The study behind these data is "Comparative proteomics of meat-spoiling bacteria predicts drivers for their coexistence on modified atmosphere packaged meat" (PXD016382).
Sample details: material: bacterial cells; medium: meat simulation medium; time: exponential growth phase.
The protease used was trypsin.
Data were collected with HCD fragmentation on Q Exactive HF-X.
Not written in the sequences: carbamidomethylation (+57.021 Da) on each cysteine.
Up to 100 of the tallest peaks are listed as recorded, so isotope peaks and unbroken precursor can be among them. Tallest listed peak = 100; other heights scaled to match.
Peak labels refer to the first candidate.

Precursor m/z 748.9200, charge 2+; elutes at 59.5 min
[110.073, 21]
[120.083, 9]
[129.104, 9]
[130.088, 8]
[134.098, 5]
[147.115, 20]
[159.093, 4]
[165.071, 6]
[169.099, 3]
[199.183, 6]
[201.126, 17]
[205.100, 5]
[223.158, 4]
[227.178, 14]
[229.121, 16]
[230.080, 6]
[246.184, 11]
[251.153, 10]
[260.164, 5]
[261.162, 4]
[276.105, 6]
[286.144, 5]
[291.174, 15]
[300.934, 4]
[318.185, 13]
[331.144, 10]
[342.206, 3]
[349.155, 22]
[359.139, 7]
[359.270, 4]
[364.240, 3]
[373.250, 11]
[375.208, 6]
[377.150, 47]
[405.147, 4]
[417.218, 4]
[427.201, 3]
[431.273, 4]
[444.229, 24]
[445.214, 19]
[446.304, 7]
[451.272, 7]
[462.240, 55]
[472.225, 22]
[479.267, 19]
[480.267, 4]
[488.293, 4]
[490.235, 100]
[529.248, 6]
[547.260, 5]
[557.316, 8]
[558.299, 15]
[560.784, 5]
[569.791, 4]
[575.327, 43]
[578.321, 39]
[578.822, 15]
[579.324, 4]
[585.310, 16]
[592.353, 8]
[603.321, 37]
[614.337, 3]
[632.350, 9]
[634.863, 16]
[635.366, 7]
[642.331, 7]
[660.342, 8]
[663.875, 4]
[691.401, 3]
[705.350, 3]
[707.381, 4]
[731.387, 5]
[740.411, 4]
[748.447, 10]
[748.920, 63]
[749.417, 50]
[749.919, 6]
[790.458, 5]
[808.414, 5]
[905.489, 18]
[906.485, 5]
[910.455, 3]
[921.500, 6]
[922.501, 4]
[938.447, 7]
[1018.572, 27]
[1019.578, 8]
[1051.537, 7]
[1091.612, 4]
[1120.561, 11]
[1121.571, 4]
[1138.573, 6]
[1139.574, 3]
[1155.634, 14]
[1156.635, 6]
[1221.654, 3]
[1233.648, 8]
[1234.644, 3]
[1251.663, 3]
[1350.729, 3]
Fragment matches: 147.115: y1 +K, 246.184: y2 +V, 359.270: y3 +L, 446.304: y4 +S, 790.458: y7 +CAL, 905.489: y8 +D, 1018.572: y9 +L, 1155.634: y10 +H, 578.321: y10++, 634.863: y11++ +L, 691.401: y12++ +I, 229.121: b2 +DI, 342.206: b3 +L, 479.267: b4 +H, 592.353: b5 +L, 707.381: b6 +D, 938.447: b8 +CA, 1051.537: b9 +L, 1138.573: b10 +S, 569.791: b10++, 1251.663: b11 +L, 1350.729: b12 +V, 129.104: y1-H2O, 130.088: y1-NH3, 1120.561: b10-H2O, 560.784: b10-H2O++, 1233.648: b11-H2O, 201.126: a2, 451.272: a4, 910.455: a8, 740.411: precursor-NH3++, 748.920: precursor++, 364.240: internal ILH, 110.073: imm(H), 480.267: b4 isotope, 578.822: y10++ isotope, 579.324: y10++ 2nd isotope, 635.366: y11++ isotope, 749.417: precursor++ isotope, 749.919: precursor++ 2nd isotope, 906.485: y8 isotope, 1019.578: y9 isotope, 1121.571: b10-H2O isotope, 1139.574: b10 isotope, 1156.635: y10 isotope, 1234.644: b11-H2O isotope
Proposed sequence: DILHLDCALSLVK 99%
Chemical formula: C66H113N17O20S
Error: +12.4 ppm
Backbone bonds with an ion: 11 of 12
Source protein: Arginine deiminase family protein (RAK27_03465, A0AAW9K1S5)
Taxon: Carnobacterium maltaromaticum
Residues whose order the peaks leave open: C7-A8